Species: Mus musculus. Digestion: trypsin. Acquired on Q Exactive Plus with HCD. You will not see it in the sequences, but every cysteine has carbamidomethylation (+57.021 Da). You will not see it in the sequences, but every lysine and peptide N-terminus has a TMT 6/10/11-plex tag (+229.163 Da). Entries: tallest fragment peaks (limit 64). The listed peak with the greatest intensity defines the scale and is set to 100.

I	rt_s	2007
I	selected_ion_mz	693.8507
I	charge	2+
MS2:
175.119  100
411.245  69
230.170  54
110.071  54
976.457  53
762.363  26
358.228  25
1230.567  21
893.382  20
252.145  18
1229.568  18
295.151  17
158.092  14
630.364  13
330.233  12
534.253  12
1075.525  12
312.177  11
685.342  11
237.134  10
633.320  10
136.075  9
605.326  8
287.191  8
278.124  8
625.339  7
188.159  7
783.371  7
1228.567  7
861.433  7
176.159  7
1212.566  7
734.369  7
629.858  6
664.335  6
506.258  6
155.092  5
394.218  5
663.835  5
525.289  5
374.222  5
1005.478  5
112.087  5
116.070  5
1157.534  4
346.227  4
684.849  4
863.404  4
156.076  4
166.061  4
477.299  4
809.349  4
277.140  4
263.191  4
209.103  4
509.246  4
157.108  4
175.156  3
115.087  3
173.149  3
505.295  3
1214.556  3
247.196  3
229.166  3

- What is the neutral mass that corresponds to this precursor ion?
  1385.687 Da, from (m/z − 1.00728) × 2.

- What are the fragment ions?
  175.119 is y1, 312.177 is y2, 411.245 is y3, 625.339 is y5, 287.191 is b1, 374.222 is b2, 534.253 is b3, 633.320 is b4, 762.363 is b5, 861.433 is b6, 976.457 is b7, 1075.525 is b8, 157.108 is y1-H2O, 158.092 is y1-NH3, 295.151 is y2-NH3, 394.218 is y3-NH3, 509.246 is y4-NH3, 346.227 is a2, 506.258 is a3, 605.326 is a4, 734.369 is a5, 684.849 is precursor-H2O^2+, 685.342 is precursor-NH3^2+, 237.134 is int. VH, 110.071 is imm(H), 112.087 is imm(R-NH3), 230.170 is cleaved tag

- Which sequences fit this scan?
  GSCVEVDVHR
Confidence: 0.99